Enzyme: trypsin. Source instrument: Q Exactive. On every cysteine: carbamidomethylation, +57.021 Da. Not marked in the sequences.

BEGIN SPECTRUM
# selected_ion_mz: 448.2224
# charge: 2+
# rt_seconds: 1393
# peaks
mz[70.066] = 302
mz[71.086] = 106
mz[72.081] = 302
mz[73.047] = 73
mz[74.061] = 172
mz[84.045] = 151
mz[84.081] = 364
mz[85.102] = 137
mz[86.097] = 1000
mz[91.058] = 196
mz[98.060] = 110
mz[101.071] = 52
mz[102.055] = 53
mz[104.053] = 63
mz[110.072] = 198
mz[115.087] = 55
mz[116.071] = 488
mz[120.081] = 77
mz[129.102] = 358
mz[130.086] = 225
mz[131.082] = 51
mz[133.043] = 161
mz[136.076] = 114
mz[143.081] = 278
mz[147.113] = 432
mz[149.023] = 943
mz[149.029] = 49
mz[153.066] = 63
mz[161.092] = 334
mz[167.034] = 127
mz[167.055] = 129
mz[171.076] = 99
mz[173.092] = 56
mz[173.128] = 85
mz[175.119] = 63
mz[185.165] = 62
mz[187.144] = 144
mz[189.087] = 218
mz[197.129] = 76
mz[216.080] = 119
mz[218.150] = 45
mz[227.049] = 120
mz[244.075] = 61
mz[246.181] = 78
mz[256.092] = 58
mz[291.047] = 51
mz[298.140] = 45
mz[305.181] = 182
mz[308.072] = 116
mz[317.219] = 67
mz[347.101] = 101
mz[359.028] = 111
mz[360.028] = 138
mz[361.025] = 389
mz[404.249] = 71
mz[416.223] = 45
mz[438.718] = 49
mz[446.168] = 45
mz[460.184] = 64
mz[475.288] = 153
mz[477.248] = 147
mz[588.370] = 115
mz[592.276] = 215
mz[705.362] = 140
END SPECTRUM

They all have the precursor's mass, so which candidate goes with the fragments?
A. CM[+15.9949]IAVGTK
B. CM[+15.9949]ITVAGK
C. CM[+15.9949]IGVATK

A
Per candidate, the matched b and y ions number 6 for A, 4 for B and 4 for C.

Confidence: very high, 99%
Ions assigned:
- y1 +K, 147.11
- y3 +GT, 305.18
- y4 +V, 404.25
- y5 +A, 475.29
- y6 +I, 588.37
- b2 +CM[+15.9949], 308.07
- y1-H2O, 129.10
- y1-NH3, 130.09
- b2-CH4SO, 244.08
- a1, 133.04
- parent-CH4SO++, 416.22
- imm V, 72.08
- imm T, 74.06
- imm K-NH3, 84.08
- imm L/I, 86.10
- imm M, 104.05